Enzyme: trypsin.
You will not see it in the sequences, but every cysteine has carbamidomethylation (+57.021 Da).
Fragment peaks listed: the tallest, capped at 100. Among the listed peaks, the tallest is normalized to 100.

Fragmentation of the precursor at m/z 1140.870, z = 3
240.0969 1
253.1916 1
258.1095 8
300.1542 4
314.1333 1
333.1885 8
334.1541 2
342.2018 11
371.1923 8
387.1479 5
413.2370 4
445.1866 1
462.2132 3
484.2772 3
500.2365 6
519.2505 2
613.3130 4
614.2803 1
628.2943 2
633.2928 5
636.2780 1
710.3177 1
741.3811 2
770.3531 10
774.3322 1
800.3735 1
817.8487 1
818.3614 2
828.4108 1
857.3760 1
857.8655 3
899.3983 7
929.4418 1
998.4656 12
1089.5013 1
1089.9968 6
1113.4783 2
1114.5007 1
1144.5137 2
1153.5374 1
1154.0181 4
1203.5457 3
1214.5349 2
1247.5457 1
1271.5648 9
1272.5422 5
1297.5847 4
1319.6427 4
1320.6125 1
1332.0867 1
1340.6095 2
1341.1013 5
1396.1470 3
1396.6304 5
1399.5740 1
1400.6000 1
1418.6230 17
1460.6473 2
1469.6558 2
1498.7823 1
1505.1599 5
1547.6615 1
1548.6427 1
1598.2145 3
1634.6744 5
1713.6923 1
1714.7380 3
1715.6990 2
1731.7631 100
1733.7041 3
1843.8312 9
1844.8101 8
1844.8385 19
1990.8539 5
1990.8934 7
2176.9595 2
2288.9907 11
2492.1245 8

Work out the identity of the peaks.
333.1885 y3
519.2505 y5
633.2928 y6
770.3531 y7
899.3983 y8
998.4656 y9
1113.4783 y10
1214.5349 y11
1271.5648 y12
636.2780 y12^2
1418.6230 y13
1547.6615 y14
774.3322 y14^2
1634.6744 y15
817.8487 y15^2
1731.7631 y16
1844.8385 y17
1089.5013 y19^2
1153.5374 y20^2
2492.1245 y22
1340.6095 y24^2
342.2018 b3
413.2370 b4
484.2772 b5
613.3130 b6
741.3811 b7
828.4108 b8
929.4418 b9
1400.6000 y13-H2O
1714.7380 y16-NH3
857.3760 y16-H2O^2
857.8655 y16-NH3^2
2288.9907 y20-NH3
1144.5137 y20-H2O^2
1332.0867 y24-NH3^2
1396.1470 y25-NH3^2
1460.6473 y26-NH3^2
240.0969 int. EQ-H2O
258.1095 int. EQ
300.1542 int. IDA
314.1333 int. PSE
334.1541 int. WF
371.1923 int. IDAA
387.1479 int. DAAE
462.2132 int. QWF
1341.1013 y24^2+i

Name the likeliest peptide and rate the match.
IIDAAEQSTSVQWFLPSEFGTDVEHNADSAR
Probability correct: 99%

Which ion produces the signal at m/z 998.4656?
The ion observed at m/z 998.4656 is y9. It represents the last 9 residues (VEHNADSAR), charge 1+.

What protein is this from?
NmrA-like domain-containing protein (SMACR_06926, A0A8S8ZX20), residues 113 to 143.